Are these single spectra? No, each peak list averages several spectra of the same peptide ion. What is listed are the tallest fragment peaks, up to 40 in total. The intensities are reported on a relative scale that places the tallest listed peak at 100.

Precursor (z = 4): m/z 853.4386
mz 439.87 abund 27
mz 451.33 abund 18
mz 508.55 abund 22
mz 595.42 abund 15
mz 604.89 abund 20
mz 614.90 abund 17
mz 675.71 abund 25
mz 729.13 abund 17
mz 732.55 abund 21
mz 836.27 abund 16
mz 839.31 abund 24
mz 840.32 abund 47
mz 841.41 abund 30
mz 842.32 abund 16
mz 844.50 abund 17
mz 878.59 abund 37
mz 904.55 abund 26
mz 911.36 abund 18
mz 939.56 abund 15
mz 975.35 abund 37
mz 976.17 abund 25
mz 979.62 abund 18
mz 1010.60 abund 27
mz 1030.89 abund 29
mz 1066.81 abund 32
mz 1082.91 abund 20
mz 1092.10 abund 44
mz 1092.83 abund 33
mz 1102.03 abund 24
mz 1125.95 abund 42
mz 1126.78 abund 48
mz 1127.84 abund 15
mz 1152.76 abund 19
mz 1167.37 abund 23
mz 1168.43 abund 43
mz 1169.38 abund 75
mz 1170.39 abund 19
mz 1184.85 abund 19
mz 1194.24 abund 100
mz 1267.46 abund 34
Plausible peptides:
  (+304.21)-AYNSNGLGFGDGYVEVLAATQTPGESGK(+304.21): high
Theoretical neutral mass: 3409.7251 Da
Order not fixed by the main ion series: A1-G6, G8-F9, G10-V16, P23-E25
Explained peaks: 439.87 y6^2; 451.33 y1; 508.55 y2; 595.42 y3; 604.89 y9^2; 732.55 y12^2; 836.27 b5-H2O; 878.59 y6; 911.36 b6; 979.62 y7; 1030.89 b17^2; 1066.81 b18^2; 1092.10 y19^2; 1102.03 b19^2; 1152.76 b20^2; 1194.24 y21^2; 1267.46 b22^2

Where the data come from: Species sampled: Arabidopsis thaliana. Fragmentation = CID. Low-resolution MS/MS; allow 0.5 m/z on fragment masses.